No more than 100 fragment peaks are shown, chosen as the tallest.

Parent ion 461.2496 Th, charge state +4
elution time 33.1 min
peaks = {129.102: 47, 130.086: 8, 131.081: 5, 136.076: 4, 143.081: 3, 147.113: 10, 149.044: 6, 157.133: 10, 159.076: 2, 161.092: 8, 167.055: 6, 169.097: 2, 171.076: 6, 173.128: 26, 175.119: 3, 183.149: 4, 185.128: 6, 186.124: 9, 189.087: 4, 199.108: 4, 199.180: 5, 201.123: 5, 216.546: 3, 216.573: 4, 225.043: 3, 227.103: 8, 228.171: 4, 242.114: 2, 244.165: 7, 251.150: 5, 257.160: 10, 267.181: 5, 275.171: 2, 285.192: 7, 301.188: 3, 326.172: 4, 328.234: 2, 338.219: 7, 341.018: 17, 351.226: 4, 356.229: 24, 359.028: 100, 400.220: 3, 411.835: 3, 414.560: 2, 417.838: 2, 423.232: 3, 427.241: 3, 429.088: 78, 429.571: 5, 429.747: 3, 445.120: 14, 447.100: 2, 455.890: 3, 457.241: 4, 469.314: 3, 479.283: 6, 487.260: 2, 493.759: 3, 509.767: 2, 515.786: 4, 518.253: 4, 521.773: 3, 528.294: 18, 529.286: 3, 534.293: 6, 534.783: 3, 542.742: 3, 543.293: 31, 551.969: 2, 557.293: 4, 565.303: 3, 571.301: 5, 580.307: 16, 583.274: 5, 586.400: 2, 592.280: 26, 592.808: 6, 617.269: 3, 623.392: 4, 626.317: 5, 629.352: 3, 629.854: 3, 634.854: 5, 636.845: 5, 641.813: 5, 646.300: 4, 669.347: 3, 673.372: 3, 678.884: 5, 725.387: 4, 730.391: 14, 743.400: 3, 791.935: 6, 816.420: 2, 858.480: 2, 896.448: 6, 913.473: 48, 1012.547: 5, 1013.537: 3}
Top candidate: TSAPEVKGDVKGPQMAVK
Reliability: probable, 90%
Other candidates: none in contention
Modifications: none | Chemical formula: C79H136N22O26S | Monoisotopic mass: 1840.9717 Da | Mass error: -1.3 ppm | Intensity explained: 19% | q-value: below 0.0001 | Species: Mus musculus | Measured neutral mass: 1840.969 Da | Residues whose order the peaks leave open: T1-S2, G8-D9, P13-V17
Fragment annotation: 147.113 is y_1, 673.372 is y_6, 730.391 is y_7, 858.480 is y_8, 429.747 is y_8(2+), 479.283 is y_9(2+), 565.303 is y_11(2+), 629.352 is y_12(2+), 678.884 is y_13(2+), 743.400 is y_14(2+), 791.935 is y_15(2+), 528.294 is y_15(3+), 551.969 is y_16(3+), 189.087 is b_2, 129.102 is y_1-H2O, 130.086 is y_1-NH3, 228.171 is y_2-H2O, 171.076 is b_2-H2O, 242.114 is b_3-H2O, 161.092 is a_2, 629.854 is y_12(2+)+i

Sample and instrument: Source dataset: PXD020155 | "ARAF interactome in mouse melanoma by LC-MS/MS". The sample under study is from Mus musculus. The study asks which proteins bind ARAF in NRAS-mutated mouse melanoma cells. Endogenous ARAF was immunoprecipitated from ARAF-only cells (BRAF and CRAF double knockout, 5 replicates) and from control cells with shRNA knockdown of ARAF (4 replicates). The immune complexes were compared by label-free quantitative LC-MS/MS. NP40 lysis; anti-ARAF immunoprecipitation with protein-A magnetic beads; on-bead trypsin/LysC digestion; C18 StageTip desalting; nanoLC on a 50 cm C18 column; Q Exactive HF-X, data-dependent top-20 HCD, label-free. Experimental condition: strain: NRAS-mutated mouse melanoma cells; material: cultured melanoma cells; medium: HAM F-12 with 10% fetal bovine serum; extract: anti-ARAF immunoprecipitation, on-bead tryptic digest. Proteins were cut into peptides with trypsin. These are HCD spectra acquired on Q Exactive HF-X.